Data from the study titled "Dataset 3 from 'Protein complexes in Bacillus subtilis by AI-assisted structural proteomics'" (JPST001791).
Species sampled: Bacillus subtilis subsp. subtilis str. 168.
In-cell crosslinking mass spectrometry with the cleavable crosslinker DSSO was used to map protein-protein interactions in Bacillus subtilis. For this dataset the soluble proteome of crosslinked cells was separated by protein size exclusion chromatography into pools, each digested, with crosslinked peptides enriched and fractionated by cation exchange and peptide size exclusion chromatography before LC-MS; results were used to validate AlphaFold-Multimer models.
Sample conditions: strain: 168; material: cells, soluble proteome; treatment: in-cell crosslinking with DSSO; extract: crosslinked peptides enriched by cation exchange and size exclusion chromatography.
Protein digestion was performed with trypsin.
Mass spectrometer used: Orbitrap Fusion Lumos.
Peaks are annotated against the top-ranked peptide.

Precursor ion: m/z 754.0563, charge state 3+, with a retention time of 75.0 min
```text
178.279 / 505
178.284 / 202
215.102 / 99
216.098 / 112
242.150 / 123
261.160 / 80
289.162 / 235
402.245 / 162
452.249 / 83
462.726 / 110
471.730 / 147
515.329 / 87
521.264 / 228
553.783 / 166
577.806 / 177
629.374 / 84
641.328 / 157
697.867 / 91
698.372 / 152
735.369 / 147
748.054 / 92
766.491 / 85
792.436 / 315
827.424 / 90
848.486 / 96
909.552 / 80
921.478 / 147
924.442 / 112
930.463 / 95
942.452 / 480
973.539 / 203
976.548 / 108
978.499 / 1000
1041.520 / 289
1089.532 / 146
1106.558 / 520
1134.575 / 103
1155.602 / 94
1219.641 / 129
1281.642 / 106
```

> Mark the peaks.
ion	m/z
internal VD	215.102
internal LQ	242.150
y2	289.162
y3	402.245
b9-H2O(2+)	462.726
b9(2+)	471.730
y4	515.329
b10(2+)	521.264
y9(2+)	553.783
b11(2+)	577.806
y5	629.374
precursor-H2O(3+)	748.054
y6	792.436
b8	827.424
y7	921.478
b9-H2O	924.442
b9	942.452
y8	978.499
b10	1041.520
y9-NH3	1089.532
y9	1106.558
y10	1219.641

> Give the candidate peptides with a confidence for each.
EANKDGLVDVLQGEYNLLNR, 99%

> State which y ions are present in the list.
y2, y3, y4, y5, y6, y7, y8, y9 and y10.